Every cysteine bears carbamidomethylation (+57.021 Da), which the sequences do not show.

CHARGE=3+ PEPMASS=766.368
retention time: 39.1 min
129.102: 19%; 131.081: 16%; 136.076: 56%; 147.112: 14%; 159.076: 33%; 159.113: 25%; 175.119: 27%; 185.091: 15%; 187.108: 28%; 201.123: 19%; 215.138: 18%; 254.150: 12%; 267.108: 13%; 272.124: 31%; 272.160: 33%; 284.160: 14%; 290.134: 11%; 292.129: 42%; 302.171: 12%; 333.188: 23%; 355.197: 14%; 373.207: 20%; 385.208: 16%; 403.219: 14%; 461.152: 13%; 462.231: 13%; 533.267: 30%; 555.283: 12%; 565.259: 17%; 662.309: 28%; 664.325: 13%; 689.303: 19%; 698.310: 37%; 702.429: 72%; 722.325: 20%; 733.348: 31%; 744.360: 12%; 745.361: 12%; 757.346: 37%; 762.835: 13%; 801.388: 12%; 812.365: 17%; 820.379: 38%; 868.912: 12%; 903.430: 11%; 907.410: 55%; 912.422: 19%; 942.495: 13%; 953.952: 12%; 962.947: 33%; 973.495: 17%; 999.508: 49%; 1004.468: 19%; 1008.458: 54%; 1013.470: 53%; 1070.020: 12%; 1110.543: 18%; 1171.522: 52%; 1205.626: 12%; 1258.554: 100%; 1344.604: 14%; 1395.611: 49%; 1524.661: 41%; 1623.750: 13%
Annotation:
  175.119 y(1)
  333.188 y(3)
  462.231 y(4)
  533.267 y(5)
  662.309 y(6)
  733.348 y(7)
  820.379 y(8)
  907.410 y(9)
  1008.458 y(10)
  1171.522 y(11)
  1258.554 y(12)
  1395.611 y(13)
  698.310 y(13) 2+
  1524.661 y(14)
  762.835 y(14) 2+
  812.365 y(15) 2+
  868.912 y(16) 2+
  912.422 y(17) 2+
  962.947 y(18) 2+
  1013.470 y(19) 2+
  1070.020 y(20) 2+
  159.076 b(2)
  272.160 b(3)
  373.207 b(4)
  689.303 y(13)-H2O 2+
  1004.468 y(19)-H2O 2+
  254.150 b(3)-H2O
  355.197 b(4)-H2O
  131.081 a(2)
  201.123 SI internal
  215.138 IT internal
  267.108 EH internal
  272.124 AEA internal
  284.160 TSI-H2O internal
  290.134 TTS internal
  302.171 TSI internal
  403.219 ITTS internal
  136.076 immonium Y
What it could be:
* TGITTSIVEHSYTSSAEAEASR, 0.99
Mods: none | Protein: Apolipoprotein L3 (APOL3, O95236) | Residues: 233-254 | Species: Homo sapiens | Precursor neutral mass: 2296.082 Da

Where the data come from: Sampled organism(s): Homo sapiens. Experimental condition: clinical group: histologically normal; time: adult; material: monocytes; extract: basic reversed-phase peptide fractionation; method: basic reversed-phase fractionation, LTQ Orbitrap Elite; fraction: 16. Peptides were fragmented with HCD.